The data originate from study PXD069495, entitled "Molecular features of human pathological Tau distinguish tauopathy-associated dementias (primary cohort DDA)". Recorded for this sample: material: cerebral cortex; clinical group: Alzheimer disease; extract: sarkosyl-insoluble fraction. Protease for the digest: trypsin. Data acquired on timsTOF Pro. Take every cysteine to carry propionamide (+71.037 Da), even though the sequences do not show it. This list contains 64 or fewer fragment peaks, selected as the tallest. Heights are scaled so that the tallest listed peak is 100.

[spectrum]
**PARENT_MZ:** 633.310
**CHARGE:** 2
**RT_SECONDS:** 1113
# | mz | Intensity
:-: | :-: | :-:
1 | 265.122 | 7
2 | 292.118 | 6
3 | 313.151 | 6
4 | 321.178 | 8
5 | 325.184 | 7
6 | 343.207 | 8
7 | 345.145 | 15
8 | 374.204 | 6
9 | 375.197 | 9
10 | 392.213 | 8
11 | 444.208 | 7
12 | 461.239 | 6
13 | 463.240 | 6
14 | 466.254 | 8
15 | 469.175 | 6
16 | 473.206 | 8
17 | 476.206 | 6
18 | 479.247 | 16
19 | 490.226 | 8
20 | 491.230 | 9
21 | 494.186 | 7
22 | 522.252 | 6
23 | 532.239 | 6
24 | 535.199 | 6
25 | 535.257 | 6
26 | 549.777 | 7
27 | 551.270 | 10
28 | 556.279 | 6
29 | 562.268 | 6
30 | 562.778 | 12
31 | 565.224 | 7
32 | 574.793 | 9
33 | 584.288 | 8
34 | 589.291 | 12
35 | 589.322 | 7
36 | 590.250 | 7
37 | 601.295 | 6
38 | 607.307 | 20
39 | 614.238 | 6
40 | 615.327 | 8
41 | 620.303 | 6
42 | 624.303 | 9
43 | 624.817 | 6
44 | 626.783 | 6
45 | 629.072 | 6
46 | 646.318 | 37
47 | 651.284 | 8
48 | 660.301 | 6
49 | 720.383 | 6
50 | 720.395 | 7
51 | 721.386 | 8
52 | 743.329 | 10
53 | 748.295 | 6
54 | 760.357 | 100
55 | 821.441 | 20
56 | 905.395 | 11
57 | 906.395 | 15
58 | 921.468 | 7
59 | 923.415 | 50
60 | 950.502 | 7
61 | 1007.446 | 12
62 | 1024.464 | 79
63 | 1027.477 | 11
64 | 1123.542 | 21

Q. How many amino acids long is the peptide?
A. 12 residues in total.

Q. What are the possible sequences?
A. {"AAVTYNGVDNNK": "confident"}

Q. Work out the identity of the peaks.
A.
325.184: b4-H2O
375.197: y3
473.206: y4-NH3
490.226: y4
562.268: y10^2+
589.291: y5
620.303: b6
624.303: parent-H2O^2+
646.318: y6
660.301: b7-NH3
743.329: y7-NH3
760.357: y7
905.395: y8-H2O
906.395: y8-NH3
923.415: y8
1007.446: y9-NH3
1024.464: y9
1123.542: y10

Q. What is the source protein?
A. Septin-7 (SEPTIN7, Q16181), residues 315 to 326.